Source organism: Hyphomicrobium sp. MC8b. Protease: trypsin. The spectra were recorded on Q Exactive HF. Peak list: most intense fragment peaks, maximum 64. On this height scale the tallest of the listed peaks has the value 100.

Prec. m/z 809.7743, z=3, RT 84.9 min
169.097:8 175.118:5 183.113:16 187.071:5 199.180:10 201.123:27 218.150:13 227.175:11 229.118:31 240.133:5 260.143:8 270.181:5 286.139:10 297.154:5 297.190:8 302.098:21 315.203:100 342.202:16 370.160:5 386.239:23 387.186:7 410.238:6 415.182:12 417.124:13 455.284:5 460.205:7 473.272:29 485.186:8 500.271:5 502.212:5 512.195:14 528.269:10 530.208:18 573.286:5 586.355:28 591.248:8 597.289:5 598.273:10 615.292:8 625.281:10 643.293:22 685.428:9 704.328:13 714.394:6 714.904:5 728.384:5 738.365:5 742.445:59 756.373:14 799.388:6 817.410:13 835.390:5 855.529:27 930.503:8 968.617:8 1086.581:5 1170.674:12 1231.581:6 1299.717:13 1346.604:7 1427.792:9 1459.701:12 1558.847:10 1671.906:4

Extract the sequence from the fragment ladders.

The precursor m/z of 809.7743 at charge 3+ translates to a neutral mass of 2426.301 Da.

y ions read from the C-terminal end; the starting point is water plus a proton (19.018):
y2 218.150: +199.132 = maybe A + K; order not shown
y3 315.203: +97.053 = P
y4 386.239: +71.036 = A
y5 473.272: +87.033 = S
y6 586.355: +113.083 = L/I
y7 685.428: +99.073 = V
y8 742.445: +57.017 = G
y9 855.529: +113.084 = L/I
y10 968.617: +113.088 = L/I
y12 1170.674: +202.057 = maybe D + S; order not shown
y13 1299.717: +129.043 = E
y15 1558.847: +259.130 = maybe K + M; order not shown
From the last y ion up to MH+: 868.46 = unidentified residues

b ions in order from the N-terminus, measured from a proton (1.007):
b2 229.118: +228.111 = maybe D + L/I, or E + V, or M + P; order not shown
b3 286.139: +57.021 = G
b4 415.182: +129.043 = E
b5 530.208: +115.026 = D
b6 643.293: +113.085 = L/I
b7 756.373: +113.080 = L/I
b? 1459.701: +703.328 = unidentified residues

From b 756.373, y 1558.847 and the neutral mass: 113.10 = L/I

The steps fix [228.111 Da]GEDLLL[259.130 Da]E[202.057 Da]LLGVLSAP[199.132 Da], where a mass stands for residues that they leave open. Each L may be isoleucine.

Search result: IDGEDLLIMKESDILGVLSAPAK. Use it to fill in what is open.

ID accounts for the 228.111 gap (calc. 228.111).
MK accounts for the 259.130 gap (calc. 259.135).
SD accounts for the 202.057 gap (calc. 202.059).
AK accounts for the 199.132 gap (calc. 199.132).
Peptide mass: 2426.298 Da (calculated).

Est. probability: 0.99
Peak identities: 218.150 is y2, 315.203 is y3, 386.239 is y4, 473.272 is y5, 586.355 is y6, 685.428 is y7, 742.445 is y8, 855.529 is y9, 968.617 is y10, 1170.674 is y12, 1299.717 is y13, 1558.847 is y15, 229.118 is b2, 286.139 is b3, 415.182 is b4, 530.208 is b5, 643.293 is b6, 756.373 is b7, 1459.701 is b13, 297.190 is y3-H2O, 512.195 is b5-H2O, 625.281 is b6-H2O, 738.365 is b7-H2O, 201.123 is a2, 387.186 is a4, 502.212 is a5, 728.384 is a7, 169.097 is int. AP, 187.071 is int. GE, 199.180 is int. LL-CO, 227.175 is int. LL, 240.133 is int. APA, 260.143 is int. MK, 270.181 is int. LGV, 302.098 is int. DGE, 342.202 is int. DLL, 417.124 is int. DGED, 455.284 is int. DLLI, 460.205 is int. KESD